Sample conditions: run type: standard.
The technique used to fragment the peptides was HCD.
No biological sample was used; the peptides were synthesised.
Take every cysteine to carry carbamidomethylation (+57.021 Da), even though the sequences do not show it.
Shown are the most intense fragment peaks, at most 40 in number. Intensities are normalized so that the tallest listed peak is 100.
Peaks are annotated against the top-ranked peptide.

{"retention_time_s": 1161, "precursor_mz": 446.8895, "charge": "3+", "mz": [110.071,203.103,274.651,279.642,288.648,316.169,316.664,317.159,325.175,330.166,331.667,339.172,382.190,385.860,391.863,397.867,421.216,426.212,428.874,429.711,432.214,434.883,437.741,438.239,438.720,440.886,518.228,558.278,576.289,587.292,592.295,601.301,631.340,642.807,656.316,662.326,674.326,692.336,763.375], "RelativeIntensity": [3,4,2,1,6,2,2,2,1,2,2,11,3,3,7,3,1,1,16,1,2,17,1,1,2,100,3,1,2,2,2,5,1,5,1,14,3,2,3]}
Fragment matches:
| m/z | ion |
|---|---|
| 440.89 | prec-H2O^3 |
| 662.33 | y5 |
| 339.17 | b6^2 |
| 288.65 | b5^2 |
| 601.30 | y10^2 |
| 110.07 | H immonium |
| 763.38 | y6 |
| 382.19 | y6^2 |
| 330.17 | b6-H2O^2 |
| 592.30 | y10-H2O^2 |
| 576.29 | b5 |
| 331.67 | y5^2 |
| 587.29 | b10^2 |
| 279.64 | b5-H2O^2 |
| 558.28 | b5-H2O |
| 421.22 | b4-H2O |
Rank 1: HSLTHTPRQDF
Estimated confidence: 0.90
Modified residues: none
Theoretical neutral mass: 1337.6476 Da
Error: -0.7 ppm
Intensity explained: 66%
Neutral mass: 1337.647 Da